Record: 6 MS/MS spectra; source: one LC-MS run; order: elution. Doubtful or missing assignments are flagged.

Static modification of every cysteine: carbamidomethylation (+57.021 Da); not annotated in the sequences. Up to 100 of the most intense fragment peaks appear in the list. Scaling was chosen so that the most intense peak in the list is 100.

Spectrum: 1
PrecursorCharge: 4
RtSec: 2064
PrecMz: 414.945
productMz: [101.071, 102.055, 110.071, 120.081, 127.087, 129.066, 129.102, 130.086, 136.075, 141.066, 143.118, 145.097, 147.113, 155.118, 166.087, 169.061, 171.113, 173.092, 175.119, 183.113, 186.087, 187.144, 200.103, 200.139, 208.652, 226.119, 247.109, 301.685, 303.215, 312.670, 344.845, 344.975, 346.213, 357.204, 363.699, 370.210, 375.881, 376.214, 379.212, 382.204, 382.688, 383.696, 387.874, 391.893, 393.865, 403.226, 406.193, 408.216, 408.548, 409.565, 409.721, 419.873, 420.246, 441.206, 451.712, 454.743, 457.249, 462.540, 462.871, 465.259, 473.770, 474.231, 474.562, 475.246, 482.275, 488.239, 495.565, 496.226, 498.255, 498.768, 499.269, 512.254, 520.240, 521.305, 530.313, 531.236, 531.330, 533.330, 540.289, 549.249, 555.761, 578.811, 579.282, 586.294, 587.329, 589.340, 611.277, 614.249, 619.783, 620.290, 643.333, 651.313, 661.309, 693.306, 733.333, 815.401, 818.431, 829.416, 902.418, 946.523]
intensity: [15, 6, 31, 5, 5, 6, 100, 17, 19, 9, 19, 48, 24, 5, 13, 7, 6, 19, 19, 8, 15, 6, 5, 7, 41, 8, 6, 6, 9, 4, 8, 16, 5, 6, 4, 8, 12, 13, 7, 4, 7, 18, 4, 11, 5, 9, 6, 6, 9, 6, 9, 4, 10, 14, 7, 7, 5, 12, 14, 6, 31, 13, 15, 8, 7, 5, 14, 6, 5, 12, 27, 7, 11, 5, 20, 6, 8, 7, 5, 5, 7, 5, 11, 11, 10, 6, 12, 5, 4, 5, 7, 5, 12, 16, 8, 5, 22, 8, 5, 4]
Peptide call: TAVM[Oxidation]QAHSAGM[Oxidation]HLDR
Estimated probability: 99%
Backbone bonds with an ion: 9 of 14
Precursor neutral mass: 1655.751 Da
Peak identities: 101.071 = Imm-Q; 110.071 = Imm-H; 145.097 = a(2); 173.092 = b(2); 175.119 = y(1); 403.226 = y(3); 451.712 = y(8)++; 462.540 = y(12)+++; 462.871 = y(12)+++ 13C; 488.239 = y(9)-CH4SO++; 495.565 = y(13)+++; 520.240 = y(9)++; 540.289 = y(4); 555.761 = y(10)++; 611.277 = y(11)-NH3++; 619.783 = y(11)++; 620.290 = y(11)++ 13C; 661.309 = y(12)-CH4SO++; 693.306 = y(12)++; 902.418 = y(8)

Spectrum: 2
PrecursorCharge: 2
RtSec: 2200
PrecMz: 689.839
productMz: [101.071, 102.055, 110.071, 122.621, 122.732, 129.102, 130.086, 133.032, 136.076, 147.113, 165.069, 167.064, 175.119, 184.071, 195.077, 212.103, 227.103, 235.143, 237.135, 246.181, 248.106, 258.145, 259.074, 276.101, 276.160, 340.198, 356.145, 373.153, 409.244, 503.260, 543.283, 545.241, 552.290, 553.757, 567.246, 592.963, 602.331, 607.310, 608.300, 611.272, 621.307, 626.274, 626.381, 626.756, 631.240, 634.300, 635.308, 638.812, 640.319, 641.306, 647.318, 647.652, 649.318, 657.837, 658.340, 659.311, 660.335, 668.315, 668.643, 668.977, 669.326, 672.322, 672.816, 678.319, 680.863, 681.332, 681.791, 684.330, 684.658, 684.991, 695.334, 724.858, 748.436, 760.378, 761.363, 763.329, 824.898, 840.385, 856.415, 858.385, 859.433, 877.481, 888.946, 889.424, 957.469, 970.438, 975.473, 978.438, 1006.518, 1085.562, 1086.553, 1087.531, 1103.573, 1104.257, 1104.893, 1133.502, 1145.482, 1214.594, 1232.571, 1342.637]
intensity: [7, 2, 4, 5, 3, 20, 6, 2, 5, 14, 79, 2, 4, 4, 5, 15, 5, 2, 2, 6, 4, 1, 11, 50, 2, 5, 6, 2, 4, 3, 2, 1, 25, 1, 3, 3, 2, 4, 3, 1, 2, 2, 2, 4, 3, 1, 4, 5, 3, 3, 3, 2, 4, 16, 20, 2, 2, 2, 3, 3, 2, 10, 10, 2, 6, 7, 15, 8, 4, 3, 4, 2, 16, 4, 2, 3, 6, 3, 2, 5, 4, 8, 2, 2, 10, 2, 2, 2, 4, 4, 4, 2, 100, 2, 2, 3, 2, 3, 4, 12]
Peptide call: M[Oxidation]QPEEPNKYVK
Estimated probability: 99%
Backbone bonds with an ion: 7 of 10
Precursor neutral mass: 1377.663 Da
Peak identities: 101.071 = Imm-Q; 102.055 = Imm-E; 129.102 = y(1)-H2O; 130.086 = y(1)-NH3; 136.076 = Imm-Y; 147.113 = y(1); 212.103 = b(2)-CH4SO; 227.103 = int. PE; 246.181 = y(2); 248.106 = a(2); 259.074 = b(2)-NH3; 276.101 = b(2); 340.198 = int. PNK; 356.145 = int. PEE; 373.153 = b(3); 409.244 = y(3); 503.260 = int. PNKY; 543.283 = y(9)-H2O++; 552.290 = y(9)++; 567.246 = b(9)++; 602.331 = int. PNKYV; 607.310 = y(10)-H2O++; 631.240 = b(5); 657.837 = precursor-CH4SO++; 658.340 = precursor-CH4SO++ 13C; 681.332 = precursor-NH3++; 695.334 = int. PEEPNK; 748.436 = y(6); 877.481 = y(7); 970.438 = b(8); 1006.518 = y(8); 1085.562 = y(9)-H2O; 1086.553 = y(9)-NH3; 1103.573 = y(9); 1133.502 = b(9); 1214.594 = y(10)-NH3; 1232.571 = b(10)

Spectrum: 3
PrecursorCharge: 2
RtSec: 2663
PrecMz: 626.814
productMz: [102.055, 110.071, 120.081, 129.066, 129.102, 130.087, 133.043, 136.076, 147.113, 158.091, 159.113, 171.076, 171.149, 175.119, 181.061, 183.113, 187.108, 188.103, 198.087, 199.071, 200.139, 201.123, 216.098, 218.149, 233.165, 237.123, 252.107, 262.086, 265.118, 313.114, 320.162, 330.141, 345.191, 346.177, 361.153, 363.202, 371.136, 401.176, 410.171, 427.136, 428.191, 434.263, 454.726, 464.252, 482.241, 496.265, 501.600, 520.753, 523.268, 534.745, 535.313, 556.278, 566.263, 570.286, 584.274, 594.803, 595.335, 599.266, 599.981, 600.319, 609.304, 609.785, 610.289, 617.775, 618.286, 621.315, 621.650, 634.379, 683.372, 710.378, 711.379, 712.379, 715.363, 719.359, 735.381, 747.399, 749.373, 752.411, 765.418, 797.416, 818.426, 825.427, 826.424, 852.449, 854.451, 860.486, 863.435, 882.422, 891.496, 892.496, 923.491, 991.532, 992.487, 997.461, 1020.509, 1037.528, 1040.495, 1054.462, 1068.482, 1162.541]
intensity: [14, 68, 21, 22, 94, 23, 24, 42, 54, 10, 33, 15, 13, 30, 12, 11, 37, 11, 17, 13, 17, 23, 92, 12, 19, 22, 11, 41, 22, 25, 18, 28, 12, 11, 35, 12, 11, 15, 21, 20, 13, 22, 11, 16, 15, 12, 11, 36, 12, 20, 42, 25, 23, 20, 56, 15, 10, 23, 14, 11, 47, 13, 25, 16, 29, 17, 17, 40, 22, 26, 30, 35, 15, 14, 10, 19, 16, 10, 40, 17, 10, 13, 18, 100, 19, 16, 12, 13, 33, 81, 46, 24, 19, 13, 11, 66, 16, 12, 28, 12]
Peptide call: TNNASMVTSSLK
Estimated probability: 99%
Backbone bonds with an ion: 8 of 11
Precursor neutral mass: 1251.613 Da
Peak identities: 129.102 = y(1)-H2O; 130.087 = y(1)-NH3; 147.113 = y(1); 188.103 = a(2); 198.087 = b(2)-H2O; 199.071 = b(2)-NH3; 216.098 = b(2); 313.114 = b(3)-NH3; 330.141 = b(3); 401.176 = b(4); 434.263 = y(4); 535.313 = y(5); 634.379 = y(6); 765.418 = y(7); 852.449 = y(8); 923.491 = y(9); 1020.509 = y(10)-NH3; 1037.528 = y(10)

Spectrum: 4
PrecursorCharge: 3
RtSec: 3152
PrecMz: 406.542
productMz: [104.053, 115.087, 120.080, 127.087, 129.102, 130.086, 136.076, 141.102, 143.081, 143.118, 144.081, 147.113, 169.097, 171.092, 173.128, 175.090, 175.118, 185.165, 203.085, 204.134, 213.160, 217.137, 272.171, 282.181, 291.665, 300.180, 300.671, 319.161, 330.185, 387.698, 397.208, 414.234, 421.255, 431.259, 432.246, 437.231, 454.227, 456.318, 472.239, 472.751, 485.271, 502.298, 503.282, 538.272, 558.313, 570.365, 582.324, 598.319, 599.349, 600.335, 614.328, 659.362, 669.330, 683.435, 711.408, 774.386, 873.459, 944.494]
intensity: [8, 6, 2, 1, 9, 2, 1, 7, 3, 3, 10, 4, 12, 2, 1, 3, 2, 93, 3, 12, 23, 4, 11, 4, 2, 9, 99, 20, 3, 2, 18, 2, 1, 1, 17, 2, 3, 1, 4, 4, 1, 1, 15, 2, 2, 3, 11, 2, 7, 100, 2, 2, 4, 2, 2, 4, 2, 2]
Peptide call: AAMAVDTHVFR
Estimated probability: 90%
Backbone bonds with an ion: 8 of 10
Precursor neutral mass: 1216.604 Da
Peak identities: 104.053 = Imm-M; 115.087 = a(2); 120.080 = Imm-F; 143.081 = b(2); 175.118 = y(1); 330.185 = y(5)++; 387.698 = y(6)++; 421.255 = y(3); 437.231 = y(7)++; 472.751 = y(8)++; 538.272 = y(9)++; 558.313 = y(4); 659.362 = y(5); 774.386 = y(6); 873.459 = y(7); 944.494 = y(8)

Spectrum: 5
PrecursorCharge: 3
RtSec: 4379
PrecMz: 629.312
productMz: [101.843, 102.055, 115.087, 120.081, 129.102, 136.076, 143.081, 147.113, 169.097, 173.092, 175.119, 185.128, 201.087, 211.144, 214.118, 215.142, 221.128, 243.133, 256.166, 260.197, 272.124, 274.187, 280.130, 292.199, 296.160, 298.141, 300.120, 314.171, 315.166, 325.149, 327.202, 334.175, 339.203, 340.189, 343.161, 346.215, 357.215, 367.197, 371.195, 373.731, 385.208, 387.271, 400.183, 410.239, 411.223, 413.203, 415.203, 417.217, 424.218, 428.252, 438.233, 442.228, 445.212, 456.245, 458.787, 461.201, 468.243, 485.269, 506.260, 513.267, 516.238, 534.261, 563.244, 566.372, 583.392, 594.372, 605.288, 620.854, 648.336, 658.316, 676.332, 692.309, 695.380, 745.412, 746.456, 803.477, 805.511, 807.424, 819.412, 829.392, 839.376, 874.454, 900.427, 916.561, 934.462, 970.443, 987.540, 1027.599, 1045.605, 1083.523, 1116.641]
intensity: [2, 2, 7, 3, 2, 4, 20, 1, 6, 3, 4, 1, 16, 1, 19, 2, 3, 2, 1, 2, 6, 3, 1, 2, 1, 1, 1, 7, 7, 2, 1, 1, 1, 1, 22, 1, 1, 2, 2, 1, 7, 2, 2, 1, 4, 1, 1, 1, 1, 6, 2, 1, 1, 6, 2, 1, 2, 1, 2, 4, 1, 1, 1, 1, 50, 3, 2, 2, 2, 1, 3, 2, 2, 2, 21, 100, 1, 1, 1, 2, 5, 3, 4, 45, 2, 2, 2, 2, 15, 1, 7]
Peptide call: TFNKISNEIFSDDDLK
Estimated probability: 45%
Runners-up: TFNKLSNEIFSDDDLK [45%]
Precursor neutral mass: 1884.914 Da
Peak identities (best match): 102.055 = Imm-E; 120.081 = Imm-F; 129.102 = y(1)-H2O; 147.113 = y(1); 221.128 = a(2); 260.197 = y(2); 357.215 = y(3)-H2O; 692.309 = y(6); 819.412 = y(14)++; 839.376 = y(7); 934.462 = b(8)
Probable second peptide in the scan: AAAELGYPVIVR/2 at m/z 629.86, with 143.081 = b(2); 175.119 = y(1); 214.118 = b(3); 274.187 = y(2); 343.161 = b(4); 387.271 = y(3); 456.245 = b(5); 513.267 = b(6); 583.392 = y(5); 676.332 = b(7); 746.456 = y(6); 803.477 = y(7); 916.561 = y(8); 1045.605 = y(9); 1116.641 = y(10)

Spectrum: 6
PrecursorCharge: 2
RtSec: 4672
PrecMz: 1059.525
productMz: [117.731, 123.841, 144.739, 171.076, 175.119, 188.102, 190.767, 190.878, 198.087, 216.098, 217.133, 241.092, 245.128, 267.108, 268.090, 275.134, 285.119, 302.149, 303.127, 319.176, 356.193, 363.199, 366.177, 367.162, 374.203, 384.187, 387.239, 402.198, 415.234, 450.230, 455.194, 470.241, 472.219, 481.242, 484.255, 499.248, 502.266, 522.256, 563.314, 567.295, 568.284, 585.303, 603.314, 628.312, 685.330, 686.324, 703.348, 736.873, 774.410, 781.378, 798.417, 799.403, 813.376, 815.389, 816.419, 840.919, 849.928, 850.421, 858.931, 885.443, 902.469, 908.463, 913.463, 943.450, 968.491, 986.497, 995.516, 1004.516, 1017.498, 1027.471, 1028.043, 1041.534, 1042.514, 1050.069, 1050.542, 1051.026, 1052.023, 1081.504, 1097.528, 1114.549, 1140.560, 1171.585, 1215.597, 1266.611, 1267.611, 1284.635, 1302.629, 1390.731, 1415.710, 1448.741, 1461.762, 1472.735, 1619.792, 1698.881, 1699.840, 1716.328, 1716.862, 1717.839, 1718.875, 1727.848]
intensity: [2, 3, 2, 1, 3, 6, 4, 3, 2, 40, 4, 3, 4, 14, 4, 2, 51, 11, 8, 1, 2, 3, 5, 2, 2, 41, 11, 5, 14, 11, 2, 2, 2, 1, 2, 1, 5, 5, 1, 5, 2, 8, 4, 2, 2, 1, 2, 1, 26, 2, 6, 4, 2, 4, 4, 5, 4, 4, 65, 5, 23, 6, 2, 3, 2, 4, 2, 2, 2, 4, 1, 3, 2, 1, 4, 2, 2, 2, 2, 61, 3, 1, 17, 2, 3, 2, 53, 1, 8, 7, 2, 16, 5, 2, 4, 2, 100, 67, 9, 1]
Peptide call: NTSVPFGISTPDQPNISSTR
Estimated probability: 99%
Backbone bonds with an ion: 16 of 19
Precursor neutral mass: 2117.035 Da
Peak identities: 175.119 = y(1); 188.102 = a(2); 198.087 = b(2)-H2O; 216.098 = b(2); 217.133 = int. PF-CO; 245.128 = int. PF; 275.134 = a(3); 285.119 = b(3)-H2O; 302.149 = int. PFG; 303.127 = b(3); 363.199 = y(3); 374.203 = a(4); 384.187 = b(4)-H2O; 402.198 = b(4); 415.234 = int. PFGI; 450.230 = y(4); 481.242 = b(5)-H2O; 499.248 = b(5); 502.266 = int. PFGIS; 563.314 = y(5); 603.314 = int. PFGIST; 628.312 = b(6)-H2O; 685.330 = b(7)-H2O; 703.348 = b(7); 736.873 = y(14)++; 774.410 = y(7); 798.417 = b(8)-H2O; 799.403 = b(8)-NH3; 816.419 = b(8); 849.928 = y(16)-H2O++; 850.421 = y(16)-NH3++; 858.931 = y(16)++; 885.443 = b(9)-H2O; 902.469 = y(8); 908.463 = y(17)++; 986.497 = b(10)-H2O; 1017.498 = y(9); 1097.528 = y(10)-NH3; 1114.549 = y(10); 1215.597 = y(11); 1302.629 = y(12); 1415.710 = y(13); 1472.735 = y(14); 1619.792 = y(15); 1699.840 = y(16)-NH3; 1716.862 = y(16)

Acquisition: The protease used was trypsin. Fragmentation: HCD; instrument: Orbitrap Exploris 480.